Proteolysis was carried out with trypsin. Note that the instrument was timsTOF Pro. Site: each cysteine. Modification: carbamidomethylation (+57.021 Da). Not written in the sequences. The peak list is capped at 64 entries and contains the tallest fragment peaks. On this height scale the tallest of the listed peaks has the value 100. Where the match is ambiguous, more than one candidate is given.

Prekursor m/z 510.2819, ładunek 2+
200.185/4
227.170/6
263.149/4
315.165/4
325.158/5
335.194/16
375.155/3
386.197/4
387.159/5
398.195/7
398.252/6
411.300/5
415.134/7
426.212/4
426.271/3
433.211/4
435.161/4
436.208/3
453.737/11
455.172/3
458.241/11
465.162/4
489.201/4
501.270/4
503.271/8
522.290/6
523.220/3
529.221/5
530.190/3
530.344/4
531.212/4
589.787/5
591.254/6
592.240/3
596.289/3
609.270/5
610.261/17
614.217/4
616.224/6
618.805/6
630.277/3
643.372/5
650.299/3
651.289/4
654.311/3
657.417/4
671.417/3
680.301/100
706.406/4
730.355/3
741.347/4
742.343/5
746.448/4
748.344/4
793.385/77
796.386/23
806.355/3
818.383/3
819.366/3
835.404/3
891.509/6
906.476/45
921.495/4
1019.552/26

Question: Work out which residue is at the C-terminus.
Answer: K (lysine).

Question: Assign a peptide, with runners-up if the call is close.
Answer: ILIACNSTK, 99%

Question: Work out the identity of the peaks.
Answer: y3 +STK = 335.19 | y5 +CN = 609.27 | y6 +A = 680.30 | y7 +I = 793.39 | y8 +L = 906.48 | y8^2 = 453.74 | b4 = 411.30 | y5-H2O = 591.25 | y5-NH3 = 592.24 | precursor-H2O^2 = 501.27 | precursor = 1019.55 | LIAC internal = 458.24

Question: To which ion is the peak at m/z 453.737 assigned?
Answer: Ion y8^2 is the peak at m/z 453.737: the last 8 residues (LIACNSTK), charge 2+.

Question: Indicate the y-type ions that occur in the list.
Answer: y3, y5, y6, y7 and y8.

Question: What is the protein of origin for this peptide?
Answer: Dipeptidyl-peptidase-4 (SAMN05444388_101522, A0A1M5GQZ5), residues 103 to 111.